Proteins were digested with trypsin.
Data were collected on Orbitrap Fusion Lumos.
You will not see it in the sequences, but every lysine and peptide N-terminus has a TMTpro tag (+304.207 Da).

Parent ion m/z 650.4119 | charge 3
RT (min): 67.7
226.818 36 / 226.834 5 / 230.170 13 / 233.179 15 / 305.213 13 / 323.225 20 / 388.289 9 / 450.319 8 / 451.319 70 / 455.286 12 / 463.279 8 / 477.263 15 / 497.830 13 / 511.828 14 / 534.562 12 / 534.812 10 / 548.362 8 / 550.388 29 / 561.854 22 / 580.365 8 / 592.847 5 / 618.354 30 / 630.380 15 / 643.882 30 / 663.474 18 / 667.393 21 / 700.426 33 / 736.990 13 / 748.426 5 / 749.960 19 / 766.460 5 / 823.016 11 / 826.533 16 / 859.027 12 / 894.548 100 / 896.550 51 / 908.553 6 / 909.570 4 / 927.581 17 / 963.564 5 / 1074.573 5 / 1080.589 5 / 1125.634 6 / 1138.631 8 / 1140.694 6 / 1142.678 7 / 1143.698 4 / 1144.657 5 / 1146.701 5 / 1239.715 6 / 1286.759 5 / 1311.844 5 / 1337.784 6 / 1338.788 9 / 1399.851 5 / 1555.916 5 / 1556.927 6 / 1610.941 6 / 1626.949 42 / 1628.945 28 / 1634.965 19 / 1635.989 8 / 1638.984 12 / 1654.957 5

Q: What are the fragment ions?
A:
451.32: y1 +K
550.39: y2 +V
663.47: y3 +L
826.53: y4 +Y
927.58: y5 +T
736.99: y7++ +KI
477.26: b2 +GD
909.57: b3 +K
455.29: b3++
511.83: b4++ +I
1286.76: b6 +TY
643.88: b6++
1399.85: b7 +L
700.43: b7++
749.96: b8++ +V
305.21: whole tag

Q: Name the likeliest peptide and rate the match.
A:
  GDKITYLVK, probability 99%

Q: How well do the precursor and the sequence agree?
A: Against the calculated m/z of 650.4132, the error is -2.1 ppm.

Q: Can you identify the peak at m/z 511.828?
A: m/z 511.828, ion b4++, the first 4 residues (GDKI), charge 2+.

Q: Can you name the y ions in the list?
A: y1, y2, y3, y4, y5 and y7.